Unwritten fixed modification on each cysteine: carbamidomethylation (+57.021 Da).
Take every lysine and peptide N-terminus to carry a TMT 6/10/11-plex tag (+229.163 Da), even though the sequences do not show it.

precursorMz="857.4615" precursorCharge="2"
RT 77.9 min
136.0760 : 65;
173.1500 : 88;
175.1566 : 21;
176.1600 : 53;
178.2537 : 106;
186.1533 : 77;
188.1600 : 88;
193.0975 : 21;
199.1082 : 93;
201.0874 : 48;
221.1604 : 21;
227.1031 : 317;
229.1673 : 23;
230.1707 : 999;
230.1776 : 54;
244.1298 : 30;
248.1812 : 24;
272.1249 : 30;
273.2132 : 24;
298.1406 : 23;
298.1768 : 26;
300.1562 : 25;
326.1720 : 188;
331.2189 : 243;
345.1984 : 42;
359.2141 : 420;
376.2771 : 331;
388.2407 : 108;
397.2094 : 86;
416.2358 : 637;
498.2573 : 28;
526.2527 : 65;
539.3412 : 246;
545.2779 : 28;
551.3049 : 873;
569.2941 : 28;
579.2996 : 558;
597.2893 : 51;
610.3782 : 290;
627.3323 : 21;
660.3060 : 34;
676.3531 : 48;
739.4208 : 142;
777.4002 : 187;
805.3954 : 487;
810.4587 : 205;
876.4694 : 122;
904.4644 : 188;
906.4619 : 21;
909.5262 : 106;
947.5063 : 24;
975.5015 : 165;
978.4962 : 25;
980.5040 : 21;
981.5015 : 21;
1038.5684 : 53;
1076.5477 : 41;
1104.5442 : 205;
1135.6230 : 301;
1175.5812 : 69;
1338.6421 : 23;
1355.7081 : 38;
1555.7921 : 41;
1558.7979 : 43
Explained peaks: 376.2771 y1 +K, 539.3412 y2 +Y, 610.3782 y3 +A, 739.4208 y4 +E, 810.4587 y5 +A, 909.5262 y6 +V, 1038.5684 y7 +E, 1135.6230 y8 +P, 1355.7081 y10 +GY, 359.2141 b1 +E, 416.2358 b2 +G, 579.2996 b3 +Y, 676.3531 b4 +P, 805.3954 b5 +E, 904.4644 b6 +V, 975.5015 b7 +A, 1104.5442 b8 +E, 1175.5812 b9 +A, 1338.6421 b10 +Y, 331.2189 a1, 388.2407 a2, 551.3049 a3, 777.4002 a5, 876.4694 a6, 947.5063 a7, 1076.5477 a8, 199.1082 internal-PE-CO, 201.0874 internal-AE, 227.1031 internal-PE, 272.1249 internal-AEA, 300.1562 internal-EVA, 326.1720 internal-PEV, 397.2094 internal-PEVA, 526.2527 internal-PEVAE, 597.2893 internal-PEVAEA, 136.0760 Y immonium, 230.1707 whole tag
Likeliest peptide: EGYPEVAEAYK, near certain
Mods: only the fixed ones | Theoretical neutral mass: 1712.9027 Da | Precursor error: +3.4 ppm | Explained intensity: 89% | Cleavages seen: 10 of 10 | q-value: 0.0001 | Taxon: Desulfitobacterium hafniense | Precursor neutral mass: 1712.908 Da | Order not shown by the fragments: none

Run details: The sample under study is from Desulfitobacterium hafniense DCB-2. The digestion used trypsin. The fragmentation method was HCD, and the measurements were made on Orbitrap Fusion Lumos.